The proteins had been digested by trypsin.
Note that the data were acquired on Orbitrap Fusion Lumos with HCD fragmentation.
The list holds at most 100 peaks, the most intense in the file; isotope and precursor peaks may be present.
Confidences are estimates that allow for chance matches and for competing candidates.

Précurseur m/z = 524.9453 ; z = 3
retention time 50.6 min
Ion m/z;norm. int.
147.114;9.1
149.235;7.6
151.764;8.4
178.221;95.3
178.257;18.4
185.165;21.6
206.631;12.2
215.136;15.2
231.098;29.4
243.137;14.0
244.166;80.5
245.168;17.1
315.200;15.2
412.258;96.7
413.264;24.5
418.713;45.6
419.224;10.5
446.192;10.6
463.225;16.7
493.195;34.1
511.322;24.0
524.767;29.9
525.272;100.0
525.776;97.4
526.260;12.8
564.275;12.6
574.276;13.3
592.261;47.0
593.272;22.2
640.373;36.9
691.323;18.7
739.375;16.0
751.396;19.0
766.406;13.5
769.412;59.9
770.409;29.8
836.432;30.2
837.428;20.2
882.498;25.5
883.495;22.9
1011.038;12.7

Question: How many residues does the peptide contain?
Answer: Residue count: 14.

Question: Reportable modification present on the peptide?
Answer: None to report.

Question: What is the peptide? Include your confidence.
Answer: TEFDVVLEEVPAPK (confidence 0.99)

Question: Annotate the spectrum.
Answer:
147.114  y1
206.631  y4^2+
231.098  b2
244.166  y2
245.168  y2 M+1
315.200  y3
412.258  y4
413.264  y4 M+1
493.195  b4
511.322  y5
592.261  b5
640.373  y6
691.323  b6
751.396  y7-H2O
769.412  y7
770.409  y7 M+1
882.498  y8
883.495  y8 M+1

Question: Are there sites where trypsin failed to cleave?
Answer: It has none.

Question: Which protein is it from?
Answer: Large ribosomal subunit protein bL12c (rpl12, Q1XDE8, Pyropia yezoensis), residues 60 to 73 (not unique: other genes encoding it, 1).

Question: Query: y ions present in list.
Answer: y1, y2, y3, y4, y5, y6, y7 and y8.